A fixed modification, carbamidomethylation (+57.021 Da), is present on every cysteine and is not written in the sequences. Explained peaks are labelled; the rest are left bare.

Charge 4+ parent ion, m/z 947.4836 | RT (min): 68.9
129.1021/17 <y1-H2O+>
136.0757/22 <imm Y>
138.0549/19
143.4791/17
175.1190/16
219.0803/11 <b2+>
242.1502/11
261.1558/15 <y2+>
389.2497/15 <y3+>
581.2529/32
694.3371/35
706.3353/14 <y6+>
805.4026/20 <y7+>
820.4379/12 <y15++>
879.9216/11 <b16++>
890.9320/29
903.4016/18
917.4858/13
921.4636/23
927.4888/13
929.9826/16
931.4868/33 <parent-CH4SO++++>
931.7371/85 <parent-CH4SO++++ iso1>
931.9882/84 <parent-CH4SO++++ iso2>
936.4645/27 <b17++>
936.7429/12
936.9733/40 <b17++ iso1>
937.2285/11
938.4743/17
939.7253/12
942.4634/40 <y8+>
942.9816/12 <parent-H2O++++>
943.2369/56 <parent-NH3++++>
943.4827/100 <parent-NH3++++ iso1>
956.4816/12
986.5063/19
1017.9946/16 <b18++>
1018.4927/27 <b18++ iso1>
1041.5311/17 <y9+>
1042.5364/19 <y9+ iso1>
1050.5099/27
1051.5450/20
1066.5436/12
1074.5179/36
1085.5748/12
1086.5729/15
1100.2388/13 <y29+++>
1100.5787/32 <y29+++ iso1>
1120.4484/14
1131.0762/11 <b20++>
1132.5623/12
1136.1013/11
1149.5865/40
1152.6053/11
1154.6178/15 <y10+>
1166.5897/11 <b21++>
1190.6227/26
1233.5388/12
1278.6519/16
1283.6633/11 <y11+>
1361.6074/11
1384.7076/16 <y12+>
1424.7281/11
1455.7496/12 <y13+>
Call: AM[Oxidation]NGVTEKDRPSVEEVIYLLAATELVHVDSDKNK (confidence 99%)
Formula: C163H268N44O57S | Calculated mass: 3785.9146 Da | Precursor mass error: -2.4 ppm | Matched intensity: 57% | Bonds covered: 17 of 33 | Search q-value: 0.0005 | Order not fixed by the main ion series: A1-M2, N3-V5, T6-V16, D29-D31, N33-K34

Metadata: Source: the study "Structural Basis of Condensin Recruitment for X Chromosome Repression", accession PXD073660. organism=Caenorhabditis elegans. Conditions of this sample: treatment: BS3 cross-linking; dose: 0.5 mM BS3; extract: in-gel trypsin digest of cross-linked bands. For digestion, trypsin was used. Note that the instrument was Orbitrap Ascend.